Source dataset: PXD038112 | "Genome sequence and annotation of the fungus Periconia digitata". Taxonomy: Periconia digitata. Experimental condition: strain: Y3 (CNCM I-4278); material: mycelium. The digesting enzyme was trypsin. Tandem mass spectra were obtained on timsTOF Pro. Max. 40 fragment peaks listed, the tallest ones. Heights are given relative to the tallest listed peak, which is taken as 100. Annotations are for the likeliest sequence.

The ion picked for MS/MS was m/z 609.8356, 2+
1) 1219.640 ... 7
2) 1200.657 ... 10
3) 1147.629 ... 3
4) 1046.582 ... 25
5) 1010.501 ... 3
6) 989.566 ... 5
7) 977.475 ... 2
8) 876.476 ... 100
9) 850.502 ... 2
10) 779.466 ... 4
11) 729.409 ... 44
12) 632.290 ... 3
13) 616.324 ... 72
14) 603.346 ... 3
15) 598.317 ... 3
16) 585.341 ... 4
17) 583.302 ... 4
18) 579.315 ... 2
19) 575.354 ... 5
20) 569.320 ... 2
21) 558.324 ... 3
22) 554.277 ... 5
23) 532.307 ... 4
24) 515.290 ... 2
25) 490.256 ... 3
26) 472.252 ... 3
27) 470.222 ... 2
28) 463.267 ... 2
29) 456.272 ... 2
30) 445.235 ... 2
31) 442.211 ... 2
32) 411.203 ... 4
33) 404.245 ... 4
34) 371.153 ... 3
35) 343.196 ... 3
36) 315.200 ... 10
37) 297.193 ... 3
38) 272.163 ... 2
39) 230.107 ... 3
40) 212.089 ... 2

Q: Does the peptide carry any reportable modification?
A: No, there is none to report.

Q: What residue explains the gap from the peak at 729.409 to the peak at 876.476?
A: It works out to 147.067, which fits phenylalanine (F) (residue mass 147.068).

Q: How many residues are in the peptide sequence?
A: A total of 12 residues.

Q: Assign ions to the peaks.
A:
ion	m/z
y4+	404.245
y6+	616.324
y7+	729.409
y8+	876.476
y9+	989.566
y10+	1046.582
y11+	1147.629
b4+	343.196
b6+	603.346
y6-H2O+	598.317
b5-H2O+	472.252
b6-H2O+	585.341
a4+	315.200
a6+	575.354
int(PDSA)	371.153
int(PDSAV)	470.222

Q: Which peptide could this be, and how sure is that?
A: ATGIFLPDSAVK [99%]

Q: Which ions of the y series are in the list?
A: y4, y6, y7, y8, y9, y10 and y11.

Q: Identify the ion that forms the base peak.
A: It is y8+ at m/z 876.476: the last 8 residues (FLPDSAVK), charge 1+.

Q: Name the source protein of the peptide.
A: 20 kDa chaperonin, chloroplastic (PDIGIT_LOCUS1107, A0A9W4XGW3), residues 29 to 40.